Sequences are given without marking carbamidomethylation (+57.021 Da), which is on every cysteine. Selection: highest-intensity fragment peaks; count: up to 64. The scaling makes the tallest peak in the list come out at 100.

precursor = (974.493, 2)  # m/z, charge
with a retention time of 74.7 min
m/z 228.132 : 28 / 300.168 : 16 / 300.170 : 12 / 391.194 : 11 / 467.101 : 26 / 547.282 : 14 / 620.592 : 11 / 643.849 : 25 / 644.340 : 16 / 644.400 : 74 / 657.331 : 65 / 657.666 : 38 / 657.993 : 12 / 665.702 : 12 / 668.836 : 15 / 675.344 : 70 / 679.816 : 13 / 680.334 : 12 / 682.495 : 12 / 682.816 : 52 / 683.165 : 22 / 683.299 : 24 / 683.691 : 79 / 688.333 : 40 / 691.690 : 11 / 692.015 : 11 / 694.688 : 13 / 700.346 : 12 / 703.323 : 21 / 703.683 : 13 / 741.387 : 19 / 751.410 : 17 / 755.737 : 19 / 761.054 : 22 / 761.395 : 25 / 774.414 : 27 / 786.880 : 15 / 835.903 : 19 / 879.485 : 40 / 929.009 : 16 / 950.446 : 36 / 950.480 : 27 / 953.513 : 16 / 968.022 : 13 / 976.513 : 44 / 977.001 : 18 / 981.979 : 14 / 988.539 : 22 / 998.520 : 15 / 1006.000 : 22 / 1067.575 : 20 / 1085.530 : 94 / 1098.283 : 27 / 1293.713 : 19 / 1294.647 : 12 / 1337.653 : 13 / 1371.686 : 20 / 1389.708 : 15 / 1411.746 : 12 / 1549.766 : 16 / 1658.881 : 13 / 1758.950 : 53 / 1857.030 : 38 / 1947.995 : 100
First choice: IWVDMDSLTLVQEAATR (very likely, 90%)
Modifications: none | Formula: C85H138N22O28S | Calculated mass: 1946.9772 Da | Matched intensity: 19% | Backbone bonds with an ion: 6 of 16 | Protein match: Large ribosomal subunit protein eL19 (rpl19e, A0A1N5VYT9) | Location: 21-37 | Species: Cuniculiplasma divulgatum
Peak annotations: 300.170 (b2), 547.282 (y5), 657.331 (y6-H2O), 675.344 (y6), 774.414 (y7), 988.539 (y9), 1549.766 (y14), 1947.995 (p)

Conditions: Derived from Cuniculiplasma divulgatum. Sample conditions: strain: S5 (JCM 30642T); material: cells; medium: modified DSMZ medium 88. Digestion: trypsin.